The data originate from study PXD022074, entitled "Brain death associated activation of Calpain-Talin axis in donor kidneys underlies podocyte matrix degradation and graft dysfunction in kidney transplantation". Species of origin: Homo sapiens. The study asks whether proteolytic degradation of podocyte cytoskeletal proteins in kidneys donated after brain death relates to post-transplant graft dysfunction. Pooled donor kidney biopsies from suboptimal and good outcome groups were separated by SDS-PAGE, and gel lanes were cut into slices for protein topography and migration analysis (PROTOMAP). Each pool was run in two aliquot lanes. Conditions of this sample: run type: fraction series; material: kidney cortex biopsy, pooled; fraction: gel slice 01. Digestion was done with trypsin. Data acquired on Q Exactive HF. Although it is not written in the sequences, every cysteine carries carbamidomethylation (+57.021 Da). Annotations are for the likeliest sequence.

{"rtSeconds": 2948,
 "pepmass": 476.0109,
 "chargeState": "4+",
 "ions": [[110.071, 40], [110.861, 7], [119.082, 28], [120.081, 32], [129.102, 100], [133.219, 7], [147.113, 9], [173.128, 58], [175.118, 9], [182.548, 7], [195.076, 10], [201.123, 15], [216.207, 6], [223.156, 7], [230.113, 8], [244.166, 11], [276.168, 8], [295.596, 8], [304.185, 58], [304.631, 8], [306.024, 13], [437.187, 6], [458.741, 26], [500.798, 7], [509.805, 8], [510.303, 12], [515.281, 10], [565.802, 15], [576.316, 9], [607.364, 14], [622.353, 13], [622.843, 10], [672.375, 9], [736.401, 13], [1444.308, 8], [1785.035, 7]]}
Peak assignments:
110.071  Imm-H
175.118  y1
230.113  b2
304.185  y4++
458.741  y7++
515.281  y8++
565.802  y9++
576.316  b15+++
607.364  y4
622.353  y10++
736.401  y12++
Proposed sequence: TQSIEVLTLHGDIRYR
ID confidence: secure, 99%
Modifications: none | Explained intensity: 35% | Bond coverage: 8 of 15 | Organism: Homo sapiens | Order taken from the database: T1-Q2, S3-I4, E5-V6, H10-D12, I13-Y15